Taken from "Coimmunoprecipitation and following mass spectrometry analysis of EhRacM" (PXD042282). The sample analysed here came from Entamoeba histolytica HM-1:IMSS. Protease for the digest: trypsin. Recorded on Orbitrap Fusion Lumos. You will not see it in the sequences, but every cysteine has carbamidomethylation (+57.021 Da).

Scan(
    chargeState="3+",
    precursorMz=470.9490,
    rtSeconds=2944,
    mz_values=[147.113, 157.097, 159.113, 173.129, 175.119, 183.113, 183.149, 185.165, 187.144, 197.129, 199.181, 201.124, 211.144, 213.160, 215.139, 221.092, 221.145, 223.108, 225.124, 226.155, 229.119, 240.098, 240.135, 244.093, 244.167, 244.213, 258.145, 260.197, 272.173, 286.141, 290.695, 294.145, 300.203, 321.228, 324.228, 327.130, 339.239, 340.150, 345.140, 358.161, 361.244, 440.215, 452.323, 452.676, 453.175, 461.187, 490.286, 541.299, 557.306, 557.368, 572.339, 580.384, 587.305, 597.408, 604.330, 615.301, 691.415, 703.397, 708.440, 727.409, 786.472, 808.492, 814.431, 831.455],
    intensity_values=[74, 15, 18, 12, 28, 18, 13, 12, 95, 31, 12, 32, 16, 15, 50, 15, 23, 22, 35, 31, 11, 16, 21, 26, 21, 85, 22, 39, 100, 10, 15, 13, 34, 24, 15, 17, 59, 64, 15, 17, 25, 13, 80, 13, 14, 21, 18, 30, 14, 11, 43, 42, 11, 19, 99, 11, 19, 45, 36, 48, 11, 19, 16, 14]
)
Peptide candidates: {"KPLLQQVNETIK": 0.99}
Molecular formula: C63H111N17O19 | Calculated monoisotopic mass: 1409.8242 Da | Error: +0.7 ppm | Intensity explained: 37% | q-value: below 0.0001 | Residues whose order the peaks leave open: K1-P2
Assigned peaks: 147.113 y(1)+; 260.197 y(2)+; 361.244 y(3)+; 490.286 y(4)+; 604.330 y(5)+; 703.397 y(6)+; 831.455 y(7)+; 226.155 b(2)+; 339.239 b(3)+; 452.323 b(4)+; 580.384 b(5)+; 290.695 b(5)++; 708.440 b(6)+; 587.305 y(5)-NH3+; 814.431 y(7)-NH3+; 321.228 b(3)-H2O+; 691.415 b(6)-NH3+; 324.228 int(PLL); 327.130 int(NET-H2O); 345.140 int(NET)